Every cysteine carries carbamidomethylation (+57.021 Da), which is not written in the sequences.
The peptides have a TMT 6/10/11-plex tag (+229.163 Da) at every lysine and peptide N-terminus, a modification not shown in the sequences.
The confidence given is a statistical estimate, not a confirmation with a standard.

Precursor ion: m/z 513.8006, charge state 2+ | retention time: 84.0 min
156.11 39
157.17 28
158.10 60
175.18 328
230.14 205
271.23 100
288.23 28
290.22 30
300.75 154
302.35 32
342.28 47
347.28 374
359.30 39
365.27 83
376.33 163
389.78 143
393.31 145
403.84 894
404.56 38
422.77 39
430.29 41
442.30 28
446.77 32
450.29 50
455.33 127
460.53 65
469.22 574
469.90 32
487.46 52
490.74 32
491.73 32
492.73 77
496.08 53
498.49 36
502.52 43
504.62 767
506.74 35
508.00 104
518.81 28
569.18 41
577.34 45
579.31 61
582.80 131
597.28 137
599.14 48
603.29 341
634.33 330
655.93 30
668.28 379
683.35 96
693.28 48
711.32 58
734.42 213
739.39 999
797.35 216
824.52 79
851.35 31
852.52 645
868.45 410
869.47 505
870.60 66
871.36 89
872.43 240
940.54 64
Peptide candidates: {"YGFAALR": "99%"}
Modified residues: only the fixed ones
Chemical formula: C46[13C]4H76N11[15N]O11
Precursor error: +0.5 ppm
Cleavages seen: 6 of 6
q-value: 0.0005
Protein match: Molybdenum cofactor sulfurase (PAPYR_3385, A0ABQ8US68)
Residues: 384-390
Organism: Paratrimastix pyriformis
Observed mass: 1025.587 Da
Order taken from the database: none
What each peak is:
175.18 y1
288.23 y2
359.30 y3
430.29 y4
577.34 y5
634.33 y6
393.31 b1
450.29 b2
597.28 b3
668.28 b4
739.39 b5
852.52 b6
158.10 y1-NH3
271.23 y2-NH3
342.28 y3-NH3
579.31 b3-H2O
365.27 a1
824.52 a6
504.62 precursor-H2O++

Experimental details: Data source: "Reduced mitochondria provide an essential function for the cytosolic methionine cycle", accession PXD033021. Source organism: Paratrimastix pyriformis. Conditions of this sample: material: cells; tmt channels: differential centrifugation subcellular fractions (LOPIT). Digestion: trypsin. The fragmentation method was CID, and the measurements were made on Orbitrap Fusion. Low-resolution MS/MS; allow 0.5 m/z on fragment masses.